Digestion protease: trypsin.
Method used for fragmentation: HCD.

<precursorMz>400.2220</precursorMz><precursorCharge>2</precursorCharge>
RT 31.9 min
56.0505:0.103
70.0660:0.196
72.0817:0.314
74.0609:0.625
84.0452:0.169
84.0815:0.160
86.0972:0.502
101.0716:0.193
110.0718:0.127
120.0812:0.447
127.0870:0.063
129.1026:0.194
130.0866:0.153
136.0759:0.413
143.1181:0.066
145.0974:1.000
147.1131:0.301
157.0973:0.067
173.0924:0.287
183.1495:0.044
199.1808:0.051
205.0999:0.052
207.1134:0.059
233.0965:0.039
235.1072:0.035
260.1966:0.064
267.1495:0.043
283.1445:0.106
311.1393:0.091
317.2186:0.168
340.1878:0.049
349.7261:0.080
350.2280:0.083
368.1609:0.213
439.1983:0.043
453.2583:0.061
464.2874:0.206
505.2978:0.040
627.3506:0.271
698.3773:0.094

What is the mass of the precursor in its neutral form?
Take the m/z, subtract 1.00728, multiply what remains by 2, and you get 798.429 Da.

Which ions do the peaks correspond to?
147.1131 → y_1 +K
260.1966 → y_2 +I
317.2186 → y_3 +G
464.2874 → y_4 +F
627.3506 → y_5 +Y
173.0924 → b_2 +TA
129.1026 → y_1-H2O
130.0866 → y_1-NH3
74.0609 → a_1
145.0974 → a_2
207.1134 → internal-AY-CO
235.1072 → internal-AY
283.1445 → internal-YF-CO
311.1393 → internal-YF
368.1609 → internal-YFG
439.1983 → internal-AYFG
84.0815 → immonium K-NH3
86.0972 → immonium L/I
120.0812 → immonium F
136.0759 → immonium Y

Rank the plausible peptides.
TAYFGIK (0.99)

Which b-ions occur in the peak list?
b2.

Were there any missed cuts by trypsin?
None were missed.